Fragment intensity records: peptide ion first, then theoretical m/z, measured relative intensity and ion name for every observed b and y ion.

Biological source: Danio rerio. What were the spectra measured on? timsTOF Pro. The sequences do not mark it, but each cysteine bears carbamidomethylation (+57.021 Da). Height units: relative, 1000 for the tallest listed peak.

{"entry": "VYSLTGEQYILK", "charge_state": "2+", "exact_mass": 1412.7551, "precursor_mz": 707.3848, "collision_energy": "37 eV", "masses": [260.197, 263.139, 350.171, 373.281, 463.255, 536.344, 564.303, 664.403, 750.367, 793.445, 850.467, 951.515, 1064.599, 1151.631, 1314.694], "heights": [179, 1000, 508, 282, 103, 344, 108, 328, 123, 103, 497, 959, 97, 282, 51], "ion": ["y2", "b2", "b3", "y3", "b4", "y4", "b5", "y5", "b7", "y6", "y7", "y8", "y9", "y10", "y11"]}

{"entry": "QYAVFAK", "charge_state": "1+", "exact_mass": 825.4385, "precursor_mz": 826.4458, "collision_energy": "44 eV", "masses": [218.150, 292.129, 363.166, 365.218, 462.235, 464.287, 535.324, 609.303, 680.340, 698.387], "heights": [96, 331, 981, 1000, 701, 446, 580, 465, 726, 299], "ion": ["y2", "b2", "b3", "y3", "b4", "y4", "y5", "b5", "b6", "y6"]}

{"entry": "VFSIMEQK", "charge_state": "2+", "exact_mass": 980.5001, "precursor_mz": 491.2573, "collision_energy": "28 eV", "masses": [247.144, 275.171, 334.176, 404.214, 447.260, 535.254, 578.301, 648.339, 735.371, 882.439], "heights": [708, 392, 400, 108, 369, 315, 161, 177, 1000, 531], "ion": ["b2", "y2", "b3", "y3", "b4", "y4", "b5", "y5", "y6", "y7"]}

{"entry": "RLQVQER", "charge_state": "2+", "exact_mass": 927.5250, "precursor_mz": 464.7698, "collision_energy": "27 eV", "masses": [304.162, 398.251, 432.220, 497.319, 531.289, 625.378, 659.347, 754.421, 772.431], "heights": [619, 460, 1000, 763, 671, 697, 605, 250, 474], "ion": ["y2", "b3", "y3", "b4", "y4", "b5", "y5", "b6", "y6"]}

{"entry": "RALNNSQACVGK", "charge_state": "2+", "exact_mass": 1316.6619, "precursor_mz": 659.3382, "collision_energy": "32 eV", "masses": [204.134, 303.203, 341.230, 455.272, 463.233, 534.270, 569.315, 656.347, 662.329, 749.361, 784.406, 855.443, 977.447, 1015.474, 1090.531, 1114.542, 1171.564], "heights": [604, 458, 448, 198, 1000, 417, 198, 583, 188, 542, 656, 646, 125, 375, 240, 115, 302], "ion": ["y2", "y3", "b3", "b4", "y4", "y5", "b5", "b6", "y6", "y7", "b7", "b8", "y9", "b9", "y10", "b10", "b11"]}

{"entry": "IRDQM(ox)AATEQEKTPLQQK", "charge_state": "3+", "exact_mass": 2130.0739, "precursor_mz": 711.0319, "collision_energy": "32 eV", "masses": [275.171, 330.660, 366.179, 385.219, 401.697, 403.230, 421.758, 452.221, 486.280, 513.278, 516.314, 516.743, 550.309, 580.772, 613.367, 614.830, 645.293, 660.313, 665.354, 709.341, 714.414, 731.350, 736.391, 759.865, 802.388, 808.391, 842.509, 864.933, 903.435, 928.962, 931.452, 971.552, 992.991, 1032.478, 1099.611], "heights": [580, 580, 1000, 90, 500, 380, 490, 720, 570, 360, 310, 670, 280, 510, 860, 300, 100, 930, 300, 320, 720, 390, 450, 410, 360, 210, 420, 320, 560, 180, 410, 630, 560, 290, 110], "ion": ["y2", "b5^2", "b6^2", "b3", "b7^2", "y3", "y7^2", "b8^2", "y8^2", "b4", "y4", "b9^2", "y9^2", "b10^2", "y5", "y10^2", "b11^2", "b5", "y11^2", "b12^2", "y6", "b6", "y13^2", "b13^2", "b7", "b14^2", "y7", "b15^2", "b8", "b16^2", "y16^2", "y8", "b17^2", "b9", "y9"]}

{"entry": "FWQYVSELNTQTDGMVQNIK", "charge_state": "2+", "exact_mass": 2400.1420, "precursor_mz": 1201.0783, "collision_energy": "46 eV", "masses": [260.197, 334.155, 374.240, 462.214, 502.298, 601.367, 625.277, 724.345, 732.407, 789.429, 811.377, 904.456, 940.420, 1005.503, 1053.504, 1133.562, 1167.547, 1234.610, 1348.653], "heights": [124, 242, 503, 503, 811, 392, 621, 1000, 373, 366, 464, 346, 177, 131, 333, 177, 261, 144, 72], "ion": ["y2", "b2", "y3", "b3", "y4", "y5", "b4", "b5", "y6", "y7", "b6", "y8", "b7", "y9", "b8", "y10", "b9", "y11", "y12"]}

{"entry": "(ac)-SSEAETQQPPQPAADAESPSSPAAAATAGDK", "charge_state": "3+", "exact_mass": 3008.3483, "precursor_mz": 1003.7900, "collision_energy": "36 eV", "masses": [319.161, 346.124, 390.198, 417.162, 491.246, 546.204, 562.283, 572.286, 615.802, 633.320, 647.252, 680.323, 704.357, 773.355, 775.310, 872.447, 892.919, 903.369, 959.479, 1000.422, 1005.474, 1046.511, 1054.000, 1118.030, 1143.564, 1182.059, 1225.533, 1232.583, 1332.623, 1359.639], "heights": [289, 83, 141, 455, 160, 692, 321, 340, 378, 269, 301, 301, 276, 539, 429, 173, 58, 647, 199, 147, 212, 141, 1000, 436, 359, 154, 128, 58, 244, 333], "ion": ["y3", "b3", "y4", "b4", "y5", "b5", "y6", "y13^2", "y14^2", "y7", "b6", "y15^2", "y8", "y17^2", "b7", "y10", "y20^2", "b8", "y11", "b9", "y22^2", "y12", "y23^2", "y24^2", "y13", "y25^2", "b11", "y26^2", "y28^2", "y15"]}